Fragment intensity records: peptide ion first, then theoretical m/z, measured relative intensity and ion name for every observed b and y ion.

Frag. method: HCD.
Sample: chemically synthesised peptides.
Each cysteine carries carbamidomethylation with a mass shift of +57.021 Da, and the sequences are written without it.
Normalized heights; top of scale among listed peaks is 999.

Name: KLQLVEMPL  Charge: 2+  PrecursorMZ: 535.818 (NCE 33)
132.102 38 y1
229.155 999 y2
242.186 11 b2
360.195 40 y3
370.245 30 b3
483.329 38 b4
582.397 61 b5
711.440 157 b6
842.480 253 b7

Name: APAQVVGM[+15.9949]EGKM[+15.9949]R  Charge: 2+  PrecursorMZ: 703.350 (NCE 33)
169.097 484 b2
175.119 139 y1
240.134 262 b3
322.154 86 y2
368.193 795 b4
467.261 589 b5
470.223 37 y8++
507.271 222 y4
519.757 84 y9++
542.776 71 b11++
566.330 226 b6
583.786 167 y10++
619.305 174 y11++
623.351 40 b7
667.831 493 y12++
783.349 74 y6
840.370 766 y7
939.439 999 y8
1038.507 434 y9
1084.546 59 b11
1166.566 156 y10
1237.603 222 y11

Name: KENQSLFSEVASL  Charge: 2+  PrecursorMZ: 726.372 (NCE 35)
132.102 316 y1
219.134 999 y2
258.145 96 b2
290.171 110 y3
350.685 37 b6++
372.188 38 b3
424.219 42 b7++
467.735 69 b8++
500.246 77 b4
532.256 82 b9++
581.791 16 b10++
587.278 93 b5
700.362 394 b6
847.431 316 b7
934.463 148 b8
1063.505 798 b9
1162.574 164 b10
1233.611 59 b11

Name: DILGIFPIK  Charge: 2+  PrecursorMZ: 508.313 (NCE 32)
147.113 130 y1
229.118 649 b2
260.197 55 y2
342.202 62 b3
357.250 966 y3
394.257 53 y7++
399.224 76 b4
504.318 374 y4
617.402 106 y5
674.424 910 y6
787.508 999 y7

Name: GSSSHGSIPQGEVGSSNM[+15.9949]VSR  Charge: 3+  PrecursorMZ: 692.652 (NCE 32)
262.151 152 y2
456.184 77 b5
469.720 75 b10++
476.729 64 y9++
498.231 173 b11++
508.255 70 y4
600.237 170 b7
682.317 114 y13++
709.330 202 y6
713.321 751 b8
796.362 258 y7
853.383 999 y8
938.433 99 b10
952.452 276 y9
1124.497 292 b12
1138.516 171 y11

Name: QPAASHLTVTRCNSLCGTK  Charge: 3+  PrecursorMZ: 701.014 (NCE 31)
147.113 399 y1
226.119 91 b2
248.160 191 y2
305.182 228 y3
465.213 232 y4
592.284 58 b6
648.313 195 y11++
665.329 86 y6
698.837 694 y12++
755.379 524 y13++
823.909 507 y14++
867.425 661 y15++
902.943 183 y16++
938.462 999 y17++
986.988 63 y18++

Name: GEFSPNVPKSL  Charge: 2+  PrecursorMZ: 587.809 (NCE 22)
132.102 12 y1
187.071 105 b2
219.134 41 y2
334.140 103 b3
347.229 25 y3
377.727 142 y7++
421.172 171 b4
421.243 54 y8++
444.282 999 y4
478.745 3 b9++
494.777 170 y9++
518.225 5 b5
522.261 17 b10++
543.350 23 y5
559.298 5 y10++
632.267 14 b6
657.393 17 y6
731.336 432 b7
754.446 333 y7
828.389 11 b8
841.478 136 y8
956.484 11 b9
988.546 76 y9
1043.516 10 b10

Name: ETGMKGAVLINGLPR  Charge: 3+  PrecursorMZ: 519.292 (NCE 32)
136.589 4 y2++
175.119 40 y1
231.098 16 b2
272.172 177 y2
278.664 16 y5++
288.119 13 b3
335.206 20 y6++
338.160 4 b7++
385.256 42 y3
387.694 8 b8++
419.159 8 b4
442.277 357 y4
444.236 3 b9++
547.254 15 b5
556.320 999 y5
569.359 18 y11++
604.276 9 b6
663.390 18 y13++
669.404 281 y6
675.313 65 b7
713.914 7 y14++
774.381 185 b8
782.488 52 y7
881.557 10 y8
887.466 170 b9
952.594 4 y9
1000.550 13 b10
1009.615 15 y10